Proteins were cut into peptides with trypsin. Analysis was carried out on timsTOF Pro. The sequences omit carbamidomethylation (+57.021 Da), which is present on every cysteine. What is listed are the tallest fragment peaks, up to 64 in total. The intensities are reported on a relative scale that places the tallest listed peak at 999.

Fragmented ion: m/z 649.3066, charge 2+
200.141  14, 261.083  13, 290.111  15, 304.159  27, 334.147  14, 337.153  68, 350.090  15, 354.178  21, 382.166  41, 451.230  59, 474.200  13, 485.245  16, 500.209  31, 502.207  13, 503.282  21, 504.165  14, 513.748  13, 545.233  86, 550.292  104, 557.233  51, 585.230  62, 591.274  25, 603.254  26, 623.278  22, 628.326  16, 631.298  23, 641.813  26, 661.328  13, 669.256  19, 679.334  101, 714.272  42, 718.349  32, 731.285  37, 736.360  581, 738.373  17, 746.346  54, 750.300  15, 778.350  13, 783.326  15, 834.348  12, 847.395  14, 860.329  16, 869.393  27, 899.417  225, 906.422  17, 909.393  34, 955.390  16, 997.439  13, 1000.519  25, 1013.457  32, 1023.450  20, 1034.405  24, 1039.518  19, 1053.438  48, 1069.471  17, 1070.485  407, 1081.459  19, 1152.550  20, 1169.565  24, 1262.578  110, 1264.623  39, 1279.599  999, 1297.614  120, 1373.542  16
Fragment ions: 200.14 a2, 304.16 y2, 382.17 b4-NH3, 451.23 y3, 545.23 b5-NH3, 550.29 y4, 661.33 y5-H2O, 679.33 y5, 718.35 y6-H2O, 731.29 b7-NH3, 736.36 y6, 847.40 b8, 899.42 y7, 1013.46 y8, 1053.44 y9-NH3, 1070.49 y9, 1152.55 y10-NH3, 1169.57 y10, 1297.61 precursor
Peptide: QVGNYGEVFER
How sure: very strong, 99%
Modifications: none
Error: -8.6 ppm
Explained intensity: 48%
Bond coverage: 9 of 10
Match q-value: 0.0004
Neutral mass: 1296.599 Da
Residues the ladder does not order: E10-R11